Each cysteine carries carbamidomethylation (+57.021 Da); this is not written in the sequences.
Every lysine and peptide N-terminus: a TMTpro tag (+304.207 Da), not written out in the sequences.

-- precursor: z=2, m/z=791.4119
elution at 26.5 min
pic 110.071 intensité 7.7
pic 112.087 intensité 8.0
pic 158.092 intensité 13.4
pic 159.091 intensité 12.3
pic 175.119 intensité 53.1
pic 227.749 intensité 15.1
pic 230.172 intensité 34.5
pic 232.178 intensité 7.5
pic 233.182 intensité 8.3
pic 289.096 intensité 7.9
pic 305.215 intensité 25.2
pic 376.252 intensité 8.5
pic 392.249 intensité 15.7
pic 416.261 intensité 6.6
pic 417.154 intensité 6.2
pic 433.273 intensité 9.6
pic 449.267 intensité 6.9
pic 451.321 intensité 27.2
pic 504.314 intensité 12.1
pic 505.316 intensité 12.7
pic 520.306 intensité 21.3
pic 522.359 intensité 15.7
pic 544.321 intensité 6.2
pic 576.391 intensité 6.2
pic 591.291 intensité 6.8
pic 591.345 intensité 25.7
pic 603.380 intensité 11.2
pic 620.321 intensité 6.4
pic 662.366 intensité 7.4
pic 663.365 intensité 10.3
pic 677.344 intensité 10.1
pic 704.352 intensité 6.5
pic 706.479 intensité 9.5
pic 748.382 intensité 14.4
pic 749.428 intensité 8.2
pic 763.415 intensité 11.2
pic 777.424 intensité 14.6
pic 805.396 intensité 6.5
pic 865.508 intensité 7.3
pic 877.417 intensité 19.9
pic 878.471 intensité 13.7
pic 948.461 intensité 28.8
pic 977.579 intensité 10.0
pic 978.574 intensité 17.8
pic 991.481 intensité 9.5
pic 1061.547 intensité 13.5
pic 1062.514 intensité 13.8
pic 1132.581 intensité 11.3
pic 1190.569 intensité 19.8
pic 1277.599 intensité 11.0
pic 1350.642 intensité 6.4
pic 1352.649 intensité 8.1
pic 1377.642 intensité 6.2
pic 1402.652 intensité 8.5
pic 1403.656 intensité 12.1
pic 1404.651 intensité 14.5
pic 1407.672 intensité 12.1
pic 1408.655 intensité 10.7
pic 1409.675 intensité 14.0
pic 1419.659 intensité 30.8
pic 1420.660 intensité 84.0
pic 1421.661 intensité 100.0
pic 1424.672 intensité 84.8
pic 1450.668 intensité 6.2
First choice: SGAAWTCQQLR (near certain, 99%)
Modifications: only the fixed ones | Molecular formula: C61[13C]7H109N19[15N]2O20S | Theoretical neutral mass: 1580.8054 Da | Precursor mass error: +2.4 ppm | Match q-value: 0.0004 | Observed mass: 1580.809 Da | Order not fixed by the main ion series: Q9-L10
Identified fragments: Imm-R-NH3 (112.087), y1-NH3 (158.092), Imm-W (159.091), y1 (175.119), whole tag (305.215), b1 (392.249), y3 (416.261), CQQ internal (417.154), b2 (449.267), b3 (520.306), y4 (544.321), b4 (591.345), y5 (704.352), a5 (749.428), b5 (777.424), y6 (805.396), b6 (878.471), y7 (991.481), y8 (1062.514), y10 (1190.569), b9-NH3 (1277.599)

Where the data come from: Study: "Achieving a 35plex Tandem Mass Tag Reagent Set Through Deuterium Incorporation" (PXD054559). Source species: Homo sapiens. Experimental condition: material: cells. The proteins had been digested by trypsin. Which fragmentation method? HCD.